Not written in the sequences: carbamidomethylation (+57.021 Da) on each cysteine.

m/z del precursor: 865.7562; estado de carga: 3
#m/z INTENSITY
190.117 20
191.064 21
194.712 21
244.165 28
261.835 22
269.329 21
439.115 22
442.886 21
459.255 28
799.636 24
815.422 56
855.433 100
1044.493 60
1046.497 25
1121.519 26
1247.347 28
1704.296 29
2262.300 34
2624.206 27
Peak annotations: 244.17: y2 +PK, 459.26: y4 +TN, 815.42: y8, 1044.49: y10 +ND, 855.43: b7
Proposed sequence: QRAEIQEPEELEVNDGALDTNPK (confidence 60%)
Measured neutral mass: 2594.247 Da

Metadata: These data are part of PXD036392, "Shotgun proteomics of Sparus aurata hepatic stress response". Taxonomy: Sparus aurata. Sample conditions: material: liver; trial: overcrowding; time: 54 days. Peptides were generated by digestion with trypsin. Spectra from Q Exactive.